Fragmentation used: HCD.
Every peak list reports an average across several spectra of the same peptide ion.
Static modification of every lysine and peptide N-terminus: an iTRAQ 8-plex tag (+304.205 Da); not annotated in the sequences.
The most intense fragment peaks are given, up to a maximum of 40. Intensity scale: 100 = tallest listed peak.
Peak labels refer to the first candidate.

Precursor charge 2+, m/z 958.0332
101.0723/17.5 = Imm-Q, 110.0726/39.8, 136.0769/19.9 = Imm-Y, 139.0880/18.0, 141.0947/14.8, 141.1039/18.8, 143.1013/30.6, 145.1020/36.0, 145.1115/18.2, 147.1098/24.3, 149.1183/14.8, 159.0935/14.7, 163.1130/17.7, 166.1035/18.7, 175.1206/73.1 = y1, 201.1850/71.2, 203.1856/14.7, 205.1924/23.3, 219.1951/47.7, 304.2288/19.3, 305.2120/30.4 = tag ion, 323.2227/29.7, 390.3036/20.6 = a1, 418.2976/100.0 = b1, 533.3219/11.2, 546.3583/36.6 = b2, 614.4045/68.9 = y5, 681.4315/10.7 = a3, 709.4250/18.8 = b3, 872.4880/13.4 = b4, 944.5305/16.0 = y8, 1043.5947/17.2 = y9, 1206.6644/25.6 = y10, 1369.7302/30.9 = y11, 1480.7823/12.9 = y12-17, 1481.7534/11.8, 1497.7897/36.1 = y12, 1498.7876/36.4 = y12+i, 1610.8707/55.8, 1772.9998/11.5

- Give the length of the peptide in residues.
  It contains 13 residues.

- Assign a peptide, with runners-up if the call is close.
  LQYYVNTDQLVVR
P(correct): 99%
Next best: nothing close

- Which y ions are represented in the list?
  y1, y5, y8, y9, y10, y11 and y12.

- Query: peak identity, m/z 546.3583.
  The ion b2 accounts for m/z 546.3583: the first 2 residues (LQ), charge 1+.

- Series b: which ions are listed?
  b1, b2, b3 and b4.